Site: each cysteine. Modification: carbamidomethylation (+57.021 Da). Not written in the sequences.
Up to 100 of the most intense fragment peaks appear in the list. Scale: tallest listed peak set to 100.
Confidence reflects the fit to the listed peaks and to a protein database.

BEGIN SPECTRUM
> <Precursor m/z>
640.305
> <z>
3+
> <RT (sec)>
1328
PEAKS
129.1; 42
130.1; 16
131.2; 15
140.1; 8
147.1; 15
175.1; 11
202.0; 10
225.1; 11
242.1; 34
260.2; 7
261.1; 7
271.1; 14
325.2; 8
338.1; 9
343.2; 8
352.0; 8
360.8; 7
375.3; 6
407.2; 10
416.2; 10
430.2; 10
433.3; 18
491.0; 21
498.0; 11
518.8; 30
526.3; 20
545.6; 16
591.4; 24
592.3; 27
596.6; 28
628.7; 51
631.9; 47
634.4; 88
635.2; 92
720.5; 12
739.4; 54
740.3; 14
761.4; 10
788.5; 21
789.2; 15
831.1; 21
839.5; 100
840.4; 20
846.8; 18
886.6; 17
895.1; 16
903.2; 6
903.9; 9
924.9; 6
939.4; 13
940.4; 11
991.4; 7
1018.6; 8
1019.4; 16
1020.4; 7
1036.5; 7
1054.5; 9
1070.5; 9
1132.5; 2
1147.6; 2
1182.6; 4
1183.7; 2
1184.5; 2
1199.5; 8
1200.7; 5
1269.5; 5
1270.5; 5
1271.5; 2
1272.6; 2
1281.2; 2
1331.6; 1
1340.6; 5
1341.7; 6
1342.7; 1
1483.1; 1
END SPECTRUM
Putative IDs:
1. LQTVHASSDMEQGKMEK, firm
Molecular formula: C78H131N23O29S2; Calculated mass: 1917.8924 Da; Bonds covered: 13 of 16; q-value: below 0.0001; Source protein: EH domain-binding protein 1 (Ehbp1, Q69ZW3); Taxon: Mus musculus; Residues whose order the peaks leave open: S8-D9, G13-K14, M15-E16
Identified fragments: 839.5 -> y15++; 635.2 -> y11++; 634.4 -> p-H2O+++; 739.4 -> y13++; 129.1 -> y1-H2O+; 242.1 -> b2+; 592.3 -> y5+; 491.0 -> y8++; 147.1 -> y1+; 789.2 -> y14++; 939.4 -> b9+; 720.5 -> y6+; 225.1 -> b2-NH3+; 407.2 -> y3+; 1070.5 -> b10+; 903.9 -> y16++; 343.2 -> b3+; 1199.5 -> b11+; 325.2 -> b3-H2O+; 360.8 -> y6++; 1269.5 -> y11+; 1200.7 -> b11+ iso1; 1270.5 -> y11+ iso1; 1340.6 -> y12+; 1182.6 -> y10+; 1183.7 -> y10+ iso1

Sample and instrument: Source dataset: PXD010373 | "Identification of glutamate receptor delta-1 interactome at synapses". The biological source of the sample is Mus musculus. Conditions of this sample: strain: Swiss; material: brain synaptic membrane fraction; time: postnatal day 15; extract: immunoprecipitation, on-bead tryptic digest. Enzyme used for proteolysis: trypsin. Spectra were recorded on Orbitrap Fusion Lumos using HCD fragmentation. MS2 resolution: low (0.5 m/z tolerance).